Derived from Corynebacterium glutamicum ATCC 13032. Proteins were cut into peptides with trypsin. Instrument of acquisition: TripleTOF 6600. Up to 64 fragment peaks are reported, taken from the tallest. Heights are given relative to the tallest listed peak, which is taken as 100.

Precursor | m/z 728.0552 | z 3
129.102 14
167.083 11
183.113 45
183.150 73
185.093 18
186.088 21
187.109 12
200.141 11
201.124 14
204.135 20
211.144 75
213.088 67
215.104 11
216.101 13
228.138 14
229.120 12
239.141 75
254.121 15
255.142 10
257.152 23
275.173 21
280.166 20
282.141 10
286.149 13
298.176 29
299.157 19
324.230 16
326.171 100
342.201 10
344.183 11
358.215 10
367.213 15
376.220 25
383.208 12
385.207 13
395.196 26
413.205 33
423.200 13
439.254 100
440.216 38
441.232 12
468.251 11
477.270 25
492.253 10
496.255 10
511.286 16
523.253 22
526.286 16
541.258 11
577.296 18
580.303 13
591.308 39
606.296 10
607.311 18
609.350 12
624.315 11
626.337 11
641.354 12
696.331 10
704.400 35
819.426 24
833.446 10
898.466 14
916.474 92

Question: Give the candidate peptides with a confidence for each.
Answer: (ac)-TISSPLIDVANLPDINTTAGK, 99%

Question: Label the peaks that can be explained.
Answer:
y1-H2O: 129.102
y2-NH3: 187.109
y2: 204.135
y5++: 239.141
b2: 257.152
y3: 275.173
internal-SPL-H2O: 280.166
internal-SPL: 298.176
internal-PLI: 324.230
b3-H2O: 326.171
b3: 344.183
y4-H2O: 358.215
y4: 376.220
b4-H2O: 413.205
internal-PLID: 439.254
internal-NLPD: 440.216
y5: 477.270
y6: 591.308
b6: 641.354
y7: 704.400
y8: 819.426
y9-H2O: 898.466
y9: 916.474

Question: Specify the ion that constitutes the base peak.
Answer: The identity of the m/z 326.171 peak is b3-H2O: the first 3 residues (TIS), charge 1+ after loss of water.